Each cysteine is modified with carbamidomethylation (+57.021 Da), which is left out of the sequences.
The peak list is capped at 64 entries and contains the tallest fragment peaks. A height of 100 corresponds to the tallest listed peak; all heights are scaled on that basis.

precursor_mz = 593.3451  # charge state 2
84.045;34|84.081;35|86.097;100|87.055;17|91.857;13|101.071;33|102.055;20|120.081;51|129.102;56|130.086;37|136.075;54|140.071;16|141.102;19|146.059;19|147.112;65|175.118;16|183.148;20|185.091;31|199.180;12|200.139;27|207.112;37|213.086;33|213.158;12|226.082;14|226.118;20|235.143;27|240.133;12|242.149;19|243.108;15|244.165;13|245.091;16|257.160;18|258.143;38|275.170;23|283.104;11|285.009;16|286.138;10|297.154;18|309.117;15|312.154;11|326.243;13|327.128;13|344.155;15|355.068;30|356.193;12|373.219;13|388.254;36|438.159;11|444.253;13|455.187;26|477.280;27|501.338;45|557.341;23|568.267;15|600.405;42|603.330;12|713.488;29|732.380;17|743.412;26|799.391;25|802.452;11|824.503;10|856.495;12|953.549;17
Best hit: ETNQLVLLQK
Conf.: 99%
Other possibilities: none close
PTMs: none
Molecular formula: C52H92N14O17
Error: -0.7 ppm
Explained intensity: 49%
Bond coverage: 6 of 9
Organism: Saccharomyces cerevisiae
Order not fixed by the main ion series: E1-Q4
What each peak is: y_1 at 147.112, y_2 at 275.170, y_3 at 388.254, y_4 at 501.338, y_5 at 600.405, y_6 at 713.488, y_1-18 at 129.102, y_1-17 at 130.086, y_2-18 at 257.160, y_2-17 at 258.143, b_2-18 at 213.086, b_3-18 at 327.128, b_4-18 at 455.187, b_5-18 at 568.267, a_1 at 102.055, LVL internal at 326.243, TNQ internal at 344.155, NQL internal at 356.193, immonium E-18 at 84.045, immonium K-17 at 84.081, immonium L/I at 86.097, immonium N at 87.055, immonium Q at 101.071

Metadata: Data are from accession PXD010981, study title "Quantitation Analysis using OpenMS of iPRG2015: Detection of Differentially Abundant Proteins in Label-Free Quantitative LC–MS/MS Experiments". The sample was taken from Saccharomyces cerevisiae. The sample: strain: S288c (ATCC 204508); material: tryptic digest of whole cells with spiked-in protein digests; spike-in mixture: sample 1. Digestion protease: trypsin. Instrument: Q Exactive (fragmentation by HCD).